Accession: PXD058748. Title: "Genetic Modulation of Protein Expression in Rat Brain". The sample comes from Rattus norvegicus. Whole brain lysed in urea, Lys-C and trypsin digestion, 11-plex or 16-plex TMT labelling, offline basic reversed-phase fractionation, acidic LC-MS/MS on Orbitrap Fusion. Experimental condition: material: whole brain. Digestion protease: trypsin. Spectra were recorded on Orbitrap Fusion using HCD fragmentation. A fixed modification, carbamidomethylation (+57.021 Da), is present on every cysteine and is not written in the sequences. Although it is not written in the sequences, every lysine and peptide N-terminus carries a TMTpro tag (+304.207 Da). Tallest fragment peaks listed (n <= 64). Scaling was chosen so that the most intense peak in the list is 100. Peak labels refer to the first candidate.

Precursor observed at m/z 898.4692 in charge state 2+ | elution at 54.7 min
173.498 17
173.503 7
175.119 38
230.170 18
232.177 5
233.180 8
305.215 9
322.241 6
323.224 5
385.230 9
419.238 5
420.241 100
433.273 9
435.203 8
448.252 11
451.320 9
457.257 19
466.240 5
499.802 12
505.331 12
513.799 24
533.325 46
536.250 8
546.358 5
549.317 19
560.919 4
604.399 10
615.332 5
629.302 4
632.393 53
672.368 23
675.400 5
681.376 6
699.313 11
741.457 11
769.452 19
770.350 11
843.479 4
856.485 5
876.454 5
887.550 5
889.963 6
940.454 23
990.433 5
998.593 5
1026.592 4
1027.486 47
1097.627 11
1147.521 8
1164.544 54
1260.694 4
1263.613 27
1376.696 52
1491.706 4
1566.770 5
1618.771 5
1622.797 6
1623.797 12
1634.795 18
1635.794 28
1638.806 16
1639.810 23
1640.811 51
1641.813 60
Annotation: y1 +R (175.119), y3 +ME (435.203), y4 +T (536.250), y5 +Y (699.313), y6 +A (770.350), y8 +GL (940.454), y9 +S (1027.486), y10 +H (1164.544), y11 +V (1263.613), y12 +I (1376.696), b1 +D (420.241), b2 +I (533.325), b3 +V (632.393), b4 +H (769.452), b5 +S (856.485), b6^2 +G (457.257), b7 +L (1026.592), b7^2 (513.799), b8 +A (1097.627), b8^2 (549.317), b9 +Y (1260.694), b10^2 +T (681.376), y10-NH3 (1147.521), b6-H2O^2 (448.252), b10-H2O^2 (672.368), a2 (505.331), a3 (604.399), a4 (741.457), a7 (998.593), parent-NH3^2 (889.963), intact tag (305.215)
Top candidate: DIVHSGLAYTMER
Confidence in the match: 0.99
Elemental formula: C72[13C]7H127N19[15N]2O24S
Mass error: -1.1 ppm
Bond coverage: 11 of 12
Precursor neutral mass: 1794.924 Da